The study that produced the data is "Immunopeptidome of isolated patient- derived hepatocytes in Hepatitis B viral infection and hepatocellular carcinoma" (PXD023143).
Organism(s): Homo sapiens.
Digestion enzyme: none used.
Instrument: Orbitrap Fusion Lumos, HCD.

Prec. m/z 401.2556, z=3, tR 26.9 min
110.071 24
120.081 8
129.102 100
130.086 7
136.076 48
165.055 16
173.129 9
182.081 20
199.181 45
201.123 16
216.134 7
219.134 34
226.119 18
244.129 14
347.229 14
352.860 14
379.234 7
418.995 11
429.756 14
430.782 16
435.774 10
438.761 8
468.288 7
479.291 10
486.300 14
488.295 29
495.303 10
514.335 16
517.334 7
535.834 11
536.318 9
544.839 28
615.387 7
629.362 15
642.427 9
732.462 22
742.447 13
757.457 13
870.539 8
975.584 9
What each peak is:
219.13: y_2 +TV
347.23: y_3 +K
517.33: y_5 +AV
732.46: y_7 +SK
430.78: y_8^2+ +K
975.58: y_9 +D
488.30: y_9^2+
544.84: y_10^2+ +I
201.12: y_2-H2O
479.29: y_9-H2O^2+
535.83: y_10-H2O^2+
199.18: a_2
Sequence: IIDKSKAVKTV - firm
Modified residues: none; Chemical formula: C54H100N14O16; Share of listed intensity explained: 35%; Bonds covered: 7 of 10; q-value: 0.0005; Precursor neutral mass: 1200.745 Da